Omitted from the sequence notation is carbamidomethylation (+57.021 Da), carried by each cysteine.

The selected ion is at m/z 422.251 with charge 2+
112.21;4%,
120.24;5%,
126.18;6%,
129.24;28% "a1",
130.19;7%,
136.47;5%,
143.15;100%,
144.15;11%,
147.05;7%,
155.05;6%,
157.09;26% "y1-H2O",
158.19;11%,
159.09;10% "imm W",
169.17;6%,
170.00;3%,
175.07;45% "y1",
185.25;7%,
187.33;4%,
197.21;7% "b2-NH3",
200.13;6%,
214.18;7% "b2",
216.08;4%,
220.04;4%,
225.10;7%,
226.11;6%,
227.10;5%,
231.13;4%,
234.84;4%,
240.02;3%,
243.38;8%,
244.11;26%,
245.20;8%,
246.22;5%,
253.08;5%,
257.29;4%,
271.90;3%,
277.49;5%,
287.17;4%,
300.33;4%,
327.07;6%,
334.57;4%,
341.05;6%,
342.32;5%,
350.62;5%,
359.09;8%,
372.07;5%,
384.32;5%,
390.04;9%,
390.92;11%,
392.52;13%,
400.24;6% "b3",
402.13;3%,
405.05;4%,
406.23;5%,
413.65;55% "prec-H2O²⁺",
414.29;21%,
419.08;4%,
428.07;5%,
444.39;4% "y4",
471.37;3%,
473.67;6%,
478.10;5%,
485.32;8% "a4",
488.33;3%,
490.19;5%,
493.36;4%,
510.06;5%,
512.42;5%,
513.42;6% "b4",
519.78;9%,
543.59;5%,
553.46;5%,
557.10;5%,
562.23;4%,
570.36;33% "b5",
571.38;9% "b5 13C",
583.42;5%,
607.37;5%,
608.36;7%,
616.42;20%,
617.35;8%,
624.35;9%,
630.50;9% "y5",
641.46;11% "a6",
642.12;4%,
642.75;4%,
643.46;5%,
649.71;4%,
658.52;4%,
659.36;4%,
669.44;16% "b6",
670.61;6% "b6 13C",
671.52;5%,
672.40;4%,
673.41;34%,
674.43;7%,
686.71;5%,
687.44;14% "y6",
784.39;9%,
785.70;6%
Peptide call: RGWIGVR (confident, 98%)
Calculated monoisotopic mass: 842.4875 Da
Residues the ladder does not order: none

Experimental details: organism=Methylorubrum extorquens PA1. The digest was prepared with trypsin. Acquisition details: instrument Orbitrap Fusion, fragmentation HCD. The fragment scans are low resolution (about ±0.5 m/z).